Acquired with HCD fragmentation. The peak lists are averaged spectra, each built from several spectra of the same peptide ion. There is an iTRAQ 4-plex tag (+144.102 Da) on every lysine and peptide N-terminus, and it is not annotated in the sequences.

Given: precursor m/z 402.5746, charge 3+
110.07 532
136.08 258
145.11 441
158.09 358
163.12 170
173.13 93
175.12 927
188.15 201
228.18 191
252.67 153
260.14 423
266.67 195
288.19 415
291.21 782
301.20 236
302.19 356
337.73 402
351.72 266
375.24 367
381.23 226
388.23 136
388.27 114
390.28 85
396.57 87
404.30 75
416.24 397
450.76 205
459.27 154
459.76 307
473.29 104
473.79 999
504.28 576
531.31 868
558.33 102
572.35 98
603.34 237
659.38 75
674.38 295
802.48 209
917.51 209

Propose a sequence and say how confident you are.
DKAVESLR
Conf.: confident, 99%

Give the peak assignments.
intact tag at 145.11; y1-NH3+ at 158.09; y1+ at 175.12; b1+ at 260.14; b2++ at 266.67; b3++ at 302.19; b4++ at 351.72; y3+ at 375.24; precursor-H2O+++ at 396.57; b5++ at 416.24; b6-H2O++ at 450.76; b6++ at 459.76; y7++ at 473.79; y4+ at 504.28; int KAVE at 572.35; y5+ at 603.34; y6+ at 674.38